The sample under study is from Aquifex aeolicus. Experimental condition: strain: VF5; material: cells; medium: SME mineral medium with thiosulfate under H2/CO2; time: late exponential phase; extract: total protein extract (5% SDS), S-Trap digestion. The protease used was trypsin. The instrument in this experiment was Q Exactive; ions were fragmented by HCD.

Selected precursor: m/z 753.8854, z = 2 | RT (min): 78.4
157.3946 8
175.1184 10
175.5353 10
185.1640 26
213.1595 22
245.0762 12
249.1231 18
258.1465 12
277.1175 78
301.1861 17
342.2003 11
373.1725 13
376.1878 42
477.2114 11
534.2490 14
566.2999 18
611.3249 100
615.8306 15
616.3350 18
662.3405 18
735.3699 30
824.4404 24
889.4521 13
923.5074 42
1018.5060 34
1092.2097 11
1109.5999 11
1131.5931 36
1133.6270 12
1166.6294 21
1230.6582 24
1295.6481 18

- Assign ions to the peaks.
  277.1175 b2, 376.1878 b3, 1131.5931 y9, 1018.5060 y8, 1230.6582 y10, 249.1231 a2, 662.3405 y5, 616.3350 y10++ M+1, 566.2999 y9++, 615.8306 y10++, 534.2490 y4, 889.4521 y7, 258.1465 y2-H2O

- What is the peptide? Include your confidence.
  1. FEVIEQVKEEEK (99%)
Probable co-eluting peptide: IVEGSVVNVPPQGGR, 2+, precursor 754.42. Ions: 175.1184 y1, 213.1595 b2, 342.2003 b3, 611.3249 y6, 824.4404 y8, 923.5074 y9, 1166.6294 y12